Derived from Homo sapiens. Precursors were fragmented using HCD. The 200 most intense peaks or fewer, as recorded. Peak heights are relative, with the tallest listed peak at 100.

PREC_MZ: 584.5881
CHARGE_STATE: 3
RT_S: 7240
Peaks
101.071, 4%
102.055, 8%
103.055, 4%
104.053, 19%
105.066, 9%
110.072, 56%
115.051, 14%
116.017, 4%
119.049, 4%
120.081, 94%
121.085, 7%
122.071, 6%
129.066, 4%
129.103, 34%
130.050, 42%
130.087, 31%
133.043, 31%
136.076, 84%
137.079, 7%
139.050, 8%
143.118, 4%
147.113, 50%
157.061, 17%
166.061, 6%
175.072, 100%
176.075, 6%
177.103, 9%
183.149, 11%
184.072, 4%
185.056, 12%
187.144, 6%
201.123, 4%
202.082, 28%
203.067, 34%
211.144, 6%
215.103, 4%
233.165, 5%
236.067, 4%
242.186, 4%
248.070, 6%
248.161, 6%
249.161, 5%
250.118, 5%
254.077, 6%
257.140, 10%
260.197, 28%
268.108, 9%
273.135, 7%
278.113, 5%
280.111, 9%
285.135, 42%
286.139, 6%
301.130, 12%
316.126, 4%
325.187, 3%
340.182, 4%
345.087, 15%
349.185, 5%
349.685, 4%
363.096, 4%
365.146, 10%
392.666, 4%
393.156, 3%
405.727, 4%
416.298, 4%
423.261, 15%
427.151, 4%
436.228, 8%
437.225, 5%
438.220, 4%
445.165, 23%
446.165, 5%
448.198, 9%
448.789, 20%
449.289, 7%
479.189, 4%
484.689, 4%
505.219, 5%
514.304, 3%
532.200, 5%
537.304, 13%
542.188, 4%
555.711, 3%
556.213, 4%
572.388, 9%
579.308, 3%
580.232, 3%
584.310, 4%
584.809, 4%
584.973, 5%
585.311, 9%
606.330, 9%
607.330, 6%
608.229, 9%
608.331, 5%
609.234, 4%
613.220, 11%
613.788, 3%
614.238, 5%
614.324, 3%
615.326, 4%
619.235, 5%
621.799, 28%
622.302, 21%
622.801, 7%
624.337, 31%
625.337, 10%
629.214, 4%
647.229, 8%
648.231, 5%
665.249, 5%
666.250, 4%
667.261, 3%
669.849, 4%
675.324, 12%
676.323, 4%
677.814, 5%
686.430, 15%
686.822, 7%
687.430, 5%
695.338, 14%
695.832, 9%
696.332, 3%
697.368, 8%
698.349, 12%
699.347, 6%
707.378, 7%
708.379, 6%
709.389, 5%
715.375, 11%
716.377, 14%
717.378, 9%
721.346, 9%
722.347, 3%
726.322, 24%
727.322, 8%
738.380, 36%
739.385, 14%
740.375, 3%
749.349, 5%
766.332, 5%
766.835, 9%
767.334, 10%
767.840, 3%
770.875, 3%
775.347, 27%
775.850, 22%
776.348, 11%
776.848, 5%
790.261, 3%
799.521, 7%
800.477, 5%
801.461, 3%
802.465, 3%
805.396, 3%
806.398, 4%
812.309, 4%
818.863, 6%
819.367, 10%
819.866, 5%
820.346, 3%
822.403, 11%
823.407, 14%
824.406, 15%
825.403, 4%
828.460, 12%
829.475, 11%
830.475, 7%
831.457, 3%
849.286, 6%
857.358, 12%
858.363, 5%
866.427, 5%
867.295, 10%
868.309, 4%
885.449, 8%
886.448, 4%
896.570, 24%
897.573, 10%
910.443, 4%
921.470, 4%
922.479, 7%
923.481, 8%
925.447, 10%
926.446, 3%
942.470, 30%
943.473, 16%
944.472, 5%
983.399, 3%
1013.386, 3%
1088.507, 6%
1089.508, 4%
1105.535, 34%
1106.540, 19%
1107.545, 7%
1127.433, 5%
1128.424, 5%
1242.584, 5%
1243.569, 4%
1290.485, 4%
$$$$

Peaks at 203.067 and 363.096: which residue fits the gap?
A gap of 160.029 fits cysteine (C) with carbamidomethylation, residue mass 160.031.

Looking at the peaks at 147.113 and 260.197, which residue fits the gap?
Spacing 113.084 -> leucine or isoleucine (L/I), residue mass 113.084.

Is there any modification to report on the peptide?
The answer is yes: carbamidomethylation on C3.

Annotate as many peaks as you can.
110.072 [imm(H)], 120.081 [imm(F)], 121.085 [imm(F) M+1], 129.103 [y1-H2O], 130.087 [y1-NH3], 133.043 [imm(C(cam))], 136.076 [imm(Y)], 137.079 [imm(Y) M+1], 147.113 [y1], 175.072 [a2], 176.075 [a2 M+1], 184.072 [NS-H2O internal], 185.056 [b2-H2O], 202.082 [NS internal], 203.067 [b2], 242.186 [y2-H2O], 248.070 [SC[Carbamidomethyl] internal], 250.118 [NY-CO internal], 257.140 [FH-CO internal], 260.197 [y2], 273.135 [HY-CO internal], 278.113 [NY internal], 285.135 [FH internal], 286.139 [FH internal M+1], 301.130 [HY internal], 316.126 [NSN internal], 345.087 [b3-H2O], 363.096 [b3], 365.146 [SNY internal], 423.261 [y3], 445.165 [C[Carbamidomethyl]FH internal], 446.165 [C[Carbamidomethyl]FH internal M+1], 448.198 [FHY internal], 479.189 [NSNY internal], 505.219 [FHYG internal], 532.200 [SC[Carbamidomethyl]FH internal], 537.304 [y4], 555.711 [b9-H2O²⁺], 556.213 [b9-H2O²⁺ M+1], 606.330 [y5-H2O], 607.330 [y5-H2O M+1], 608.229 [b10²⁺], 608.331 [y5-H2O M+2], 619.235 [a5], 621.799 [y10²⁺], 622.302 [y10²⁺ M+1], 622.801 [y10²⁺ M+2], 624.337 [y5], 625.337 [y5 M+1], 629.214 [b5-H2O], 647.229 [b5], 648.231 [b5 M+1], 665.249 [b11²⁺], 686.822 [y11-NH3²⁺], 695.338 [y11²⁺], 738.380 [y6], 739.385 [y6 M+1], 766.835 [y12-NH3²⁺], 767.334 [y12-NH3²⁺ M+1], 767.840 [y12-NH3²⁺ M+2], 775.347 [y12²⁺], 775.850 [y12²⁺ M+1], 776.348 [y12²⁺ M+2], 776.848 [y12²⁺ M+3], 818.863 [y13²⁺], 819.367 [y13²⁺ M+1], 819.866 [y13²⁺ M+2], 885.449 [y7], 886.448 [y7 M+1], 925.447 [y8-NH3], 926.446 [y8-NH3 M+1], 942.470 [y8], 943.473 [y8 M+1], 944.472 [y8 M+2], 1088.507 [y9-NH3], 1089.508 [y9-NH3 M+1], 1105.535 [y9], 1106.540 [y9 M+1], 1107.545 [y9 M+2], 1128.424 [b9], 1242.584 [y10]

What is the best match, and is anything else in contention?
DSC[Carbamidomethyl]FHYGFNSNYLK, probability 0.99

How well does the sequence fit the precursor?
The theoretical value, m/z 584.5876, yields a relative error of +0.9 ppm.